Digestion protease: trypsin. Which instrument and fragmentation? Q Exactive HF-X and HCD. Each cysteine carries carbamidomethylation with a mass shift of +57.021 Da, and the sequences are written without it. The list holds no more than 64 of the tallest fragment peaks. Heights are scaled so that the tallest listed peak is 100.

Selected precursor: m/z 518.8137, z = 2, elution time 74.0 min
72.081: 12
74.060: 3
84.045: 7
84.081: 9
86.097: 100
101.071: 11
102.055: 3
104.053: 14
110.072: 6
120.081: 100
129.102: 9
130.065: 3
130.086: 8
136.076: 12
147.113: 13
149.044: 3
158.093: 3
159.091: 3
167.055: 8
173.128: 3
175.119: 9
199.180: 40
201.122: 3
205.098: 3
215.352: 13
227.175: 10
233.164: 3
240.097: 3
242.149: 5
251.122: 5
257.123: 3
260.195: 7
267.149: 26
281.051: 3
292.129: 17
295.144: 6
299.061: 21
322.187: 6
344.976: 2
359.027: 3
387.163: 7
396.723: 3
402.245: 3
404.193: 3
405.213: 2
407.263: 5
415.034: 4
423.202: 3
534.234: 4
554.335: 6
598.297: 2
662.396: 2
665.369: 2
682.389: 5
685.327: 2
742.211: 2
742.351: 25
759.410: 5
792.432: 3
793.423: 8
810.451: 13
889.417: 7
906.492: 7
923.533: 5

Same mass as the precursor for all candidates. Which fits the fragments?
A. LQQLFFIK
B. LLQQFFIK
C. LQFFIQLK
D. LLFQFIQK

B. The counts of b and y ions that match are 6 for A, 8 for B, 4 for C and 4 for D.

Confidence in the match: confident, 99%
Assigned peaks: y1 147.113, y2 260.195, y3 407.263, y4 554.335, y5 682.389, y6 810.451, y7 923.533, b2 227.175, y1-H2O 129.102, y1-NH3 130.086, y5-NH3 665.369, y6-NH3 793.423, b6-H2O 759.410, a2 199.180, internal LQ 242.149, internal QQ 257.123, internal FF-CO 267.149, internal FF 295.144, internal QQF 404.193, internal QFF 423.202, imm Q-NH3 84.045, imm K-NH3 84.081, imm L/I 86.097, imm Q 101.071, imm F 120.081